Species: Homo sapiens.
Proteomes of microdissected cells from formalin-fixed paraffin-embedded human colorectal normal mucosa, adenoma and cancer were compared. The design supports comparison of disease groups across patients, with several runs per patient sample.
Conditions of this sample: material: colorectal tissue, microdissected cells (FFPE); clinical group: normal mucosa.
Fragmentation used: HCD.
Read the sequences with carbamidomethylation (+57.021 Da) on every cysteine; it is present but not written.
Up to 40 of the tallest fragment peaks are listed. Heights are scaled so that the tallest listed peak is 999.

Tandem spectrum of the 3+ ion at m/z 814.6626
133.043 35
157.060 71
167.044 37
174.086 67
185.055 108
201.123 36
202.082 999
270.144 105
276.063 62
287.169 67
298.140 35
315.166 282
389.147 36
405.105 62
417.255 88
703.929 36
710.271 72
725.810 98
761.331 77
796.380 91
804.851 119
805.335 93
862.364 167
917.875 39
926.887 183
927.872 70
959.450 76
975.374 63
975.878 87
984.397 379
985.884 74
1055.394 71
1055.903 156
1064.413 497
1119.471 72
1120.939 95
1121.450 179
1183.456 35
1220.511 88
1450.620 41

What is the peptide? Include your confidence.
SNICDEDSATETCYTYDRNK [confident, 99%]

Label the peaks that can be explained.
417.255 (y3), 796.380 (y6), 959.450 (y7), 1119.471 (y8), 1450.620 (y11), 725.810 (y11^2), 761.331 (y12^2), 804.851 (y13^2), 862.364 (y14^2), 926.887 (y15^2), 984.397 (y16^2), 1064.413 (y17^2), 1120.939 (y18^2), 202.082 (b2), 315.166 (b3), 917.875 (y15-H2O^2), 975.878 (y16-NH3^2), 1055.394 (y17-H2O^2), 1055.903 (y17-NH3^2), 185.055 (b2-NH3), 298.140 (b3-NH3), 174.086 (a2), 287.169 (a3), 276.063 (CD internal), 389.147 (ICD internal), 405.105 (CDE internal), 133.043 (immonium C(cam)), 1121.450 (y18^2+i)

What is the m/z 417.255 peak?
The peak at m/z 417.255 comes from y3, that is, the last 3 residues (RNK), charge 1+.

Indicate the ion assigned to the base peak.
The ion b2 gives the peak at m/z 202.082; it corresponds to the first 2 residues (SN), charge 1+.

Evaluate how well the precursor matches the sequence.
The deviation from the calculated m/z of 814.6655 is -3.6 ppm.

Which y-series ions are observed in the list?
y3, y6, y7, y8, y11, y12, y13, y14, y15, y16, y17 and y18.